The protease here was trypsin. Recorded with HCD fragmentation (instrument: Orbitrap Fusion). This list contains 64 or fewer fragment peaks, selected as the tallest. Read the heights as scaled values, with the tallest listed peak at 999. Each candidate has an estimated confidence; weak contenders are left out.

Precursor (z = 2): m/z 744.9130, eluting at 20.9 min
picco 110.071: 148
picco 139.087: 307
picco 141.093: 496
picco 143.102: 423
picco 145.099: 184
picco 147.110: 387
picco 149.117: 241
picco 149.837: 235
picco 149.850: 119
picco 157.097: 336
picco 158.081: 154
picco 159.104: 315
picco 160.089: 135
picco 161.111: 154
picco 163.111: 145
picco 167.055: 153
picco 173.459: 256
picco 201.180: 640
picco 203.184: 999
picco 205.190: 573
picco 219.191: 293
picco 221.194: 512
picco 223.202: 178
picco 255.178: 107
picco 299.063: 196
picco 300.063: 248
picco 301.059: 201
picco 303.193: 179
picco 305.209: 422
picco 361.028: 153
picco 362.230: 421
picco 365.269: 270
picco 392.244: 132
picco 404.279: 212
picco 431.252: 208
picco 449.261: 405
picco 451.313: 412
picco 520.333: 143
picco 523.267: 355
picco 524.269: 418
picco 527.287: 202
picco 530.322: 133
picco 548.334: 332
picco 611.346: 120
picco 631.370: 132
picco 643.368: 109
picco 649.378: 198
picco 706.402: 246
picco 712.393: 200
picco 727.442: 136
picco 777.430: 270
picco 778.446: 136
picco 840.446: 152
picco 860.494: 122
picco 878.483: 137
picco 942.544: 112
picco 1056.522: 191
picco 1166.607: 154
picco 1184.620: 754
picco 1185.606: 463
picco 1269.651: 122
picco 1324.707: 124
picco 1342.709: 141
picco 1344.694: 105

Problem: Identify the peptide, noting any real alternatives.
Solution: [iTRAQ8plex]-GSVTGATC[Carbamidomethyl]K[iTRAQ8plex]
P(correct): 0.99

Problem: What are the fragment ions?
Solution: 451.313 y1, 611.346 y2, 712.393 y3, 840.446 y5, 362.230 b1, 449.261 b2, 548.334 b3, 649.378 b4, 706.402 b5, 777.430 b6, 878.483 b7, 431.252 b2-H2O, 530.322 b3-H2O, 631.370 b4-H2O, 860.494 b7-H2O, 520.333 a3, 305.209 intact tag

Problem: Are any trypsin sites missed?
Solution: No, none.

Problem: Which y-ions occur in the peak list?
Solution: y1, y2, y3 and y5.

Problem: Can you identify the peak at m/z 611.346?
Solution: Assignment for m/z 611.346: y2, i.e. the last 2 residues (CK), charge 1+.

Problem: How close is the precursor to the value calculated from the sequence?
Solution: The deviation from the calculated m/z of 744.9186 is -7.6 ppm.